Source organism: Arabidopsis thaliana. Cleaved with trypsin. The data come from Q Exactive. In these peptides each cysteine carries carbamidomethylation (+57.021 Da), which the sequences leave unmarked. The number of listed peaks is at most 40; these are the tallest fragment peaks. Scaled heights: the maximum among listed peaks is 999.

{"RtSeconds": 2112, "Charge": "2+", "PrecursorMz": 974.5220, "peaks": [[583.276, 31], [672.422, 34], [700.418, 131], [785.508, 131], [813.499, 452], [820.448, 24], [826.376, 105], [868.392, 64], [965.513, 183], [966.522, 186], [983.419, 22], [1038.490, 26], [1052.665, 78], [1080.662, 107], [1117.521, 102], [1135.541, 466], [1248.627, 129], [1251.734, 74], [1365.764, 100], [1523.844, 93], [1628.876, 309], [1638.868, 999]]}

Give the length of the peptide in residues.
The peptide is 18 residues long.

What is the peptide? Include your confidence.
YRPAVILPGLGNNTGDYK (prob. 99%)

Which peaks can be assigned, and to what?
[(583.276, "y5"), (868.392, "y8"), (1038.490, "y10"), (1135.541, "y11"), (1248.627, "y12"), (1628.876, "y16"), (700.418, "b6"), (813.499, "b7"), (1080.662, "b10"), (1251.734, "b12"), (1365.764, "b13"), (1523.844, "b15"), (1638.868, "b16"), (1117.521, "y11-18"), (672.422, "a6"), (785.508, "a7"), (1052.665, "a10"), (965.513, "prec-18(2+)")]